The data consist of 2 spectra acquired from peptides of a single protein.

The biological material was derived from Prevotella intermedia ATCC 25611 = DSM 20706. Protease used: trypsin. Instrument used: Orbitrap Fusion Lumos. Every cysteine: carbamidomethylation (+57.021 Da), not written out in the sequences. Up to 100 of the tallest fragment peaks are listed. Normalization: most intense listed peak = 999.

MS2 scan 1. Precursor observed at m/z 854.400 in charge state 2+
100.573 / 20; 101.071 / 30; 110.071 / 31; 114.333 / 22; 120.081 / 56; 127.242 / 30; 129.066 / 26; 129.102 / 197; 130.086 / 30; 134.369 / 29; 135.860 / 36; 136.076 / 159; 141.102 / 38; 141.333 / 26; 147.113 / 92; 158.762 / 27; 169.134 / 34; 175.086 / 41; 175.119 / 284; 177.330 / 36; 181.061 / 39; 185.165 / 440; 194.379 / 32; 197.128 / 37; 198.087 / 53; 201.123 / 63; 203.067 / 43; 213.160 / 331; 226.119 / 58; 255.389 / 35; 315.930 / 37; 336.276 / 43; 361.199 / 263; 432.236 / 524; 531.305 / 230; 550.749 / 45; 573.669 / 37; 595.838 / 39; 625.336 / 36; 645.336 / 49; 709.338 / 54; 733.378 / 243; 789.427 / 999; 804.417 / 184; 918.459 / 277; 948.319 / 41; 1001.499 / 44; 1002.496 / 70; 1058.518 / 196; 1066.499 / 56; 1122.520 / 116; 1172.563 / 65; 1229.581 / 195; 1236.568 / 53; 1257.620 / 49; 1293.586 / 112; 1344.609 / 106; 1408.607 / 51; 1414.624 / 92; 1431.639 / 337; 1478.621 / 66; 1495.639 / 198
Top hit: IVSDGNGM[Oxidation]NAW[Oxidation]VAWR
Match confidence: 0.90
Matched peaks:
175.12: y1
185.17: a2
203.07: int. SD
213.16: b2
361.20: y2
432.24: y3
531.31: y4
733.38: y5
804.42: y6
918.46: y7
1001.50: y8-CH4SO
1058.52: y9-CH4SO
1122.52: y9
1172.56: y10-CH4SO
1229.58: y11-CH4SO
1236.57: y10
1293.59: y11
1344.61: y12-CH4SO
1408.61: y12
1431.64: y13-CH4SO
1478.62: y13-NH3
1495.64: y13

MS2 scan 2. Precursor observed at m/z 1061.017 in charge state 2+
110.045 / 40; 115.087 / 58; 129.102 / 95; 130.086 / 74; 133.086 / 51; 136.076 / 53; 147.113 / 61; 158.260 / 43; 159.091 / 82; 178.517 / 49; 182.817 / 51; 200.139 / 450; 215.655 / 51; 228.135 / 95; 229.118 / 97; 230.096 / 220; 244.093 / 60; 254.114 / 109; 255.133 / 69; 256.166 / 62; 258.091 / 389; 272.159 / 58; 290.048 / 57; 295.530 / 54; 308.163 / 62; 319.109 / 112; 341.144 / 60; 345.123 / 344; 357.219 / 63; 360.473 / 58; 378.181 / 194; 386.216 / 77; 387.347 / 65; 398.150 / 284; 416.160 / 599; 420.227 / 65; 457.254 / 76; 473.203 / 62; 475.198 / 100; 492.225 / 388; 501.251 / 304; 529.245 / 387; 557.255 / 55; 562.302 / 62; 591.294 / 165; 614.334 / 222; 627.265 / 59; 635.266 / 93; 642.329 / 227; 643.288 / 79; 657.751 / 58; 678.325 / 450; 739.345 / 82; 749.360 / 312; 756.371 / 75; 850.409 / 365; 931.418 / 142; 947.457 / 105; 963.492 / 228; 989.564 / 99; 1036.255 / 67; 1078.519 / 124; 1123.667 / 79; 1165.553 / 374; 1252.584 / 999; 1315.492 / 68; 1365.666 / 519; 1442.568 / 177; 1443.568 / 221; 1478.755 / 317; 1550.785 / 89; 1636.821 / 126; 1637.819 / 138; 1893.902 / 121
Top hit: NIPCSALLSSDITASVNCAK
Match confidence: 0.99
Matched peaks:
129.10: y1-H2O
130.09: y1-NH3
147.11: y1
200.14: a2
228.14: b2
229.12: int. DI
230.10: int. PC-CO
258.09: int. PC
272.16: int. SAL
308.16: b3-NH3
319.11: int. CSA
345.12: int. PCS
378.18: y3
416.16: int. PCSA
475.20: y4-NH3
492.23: y4
529.25: int. PCSAL
591.29: y5
642.33: int. PCSALL
643.29: b6
678.33: y6
739.35: b7-NH3
749.36: y7
756.37: b7
850.41: y8
947.46: y18++
963.49: y9
1078.52: y10
1165.55: y11
1252.58: y12
1365.67: y13
1478.76: y14
1636.82: y16
1637.82: y16 13C
1893.90: y18

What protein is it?
Lysozyme C (LYZ, P00698, Gallus gallus).

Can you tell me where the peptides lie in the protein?
NIPCSALLSSDITASVNCAK (95-114), IVSDGNGMNAWVAWR (116-130).

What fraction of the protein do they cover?
The coverage comes to 35 of 147 residues, or 24%.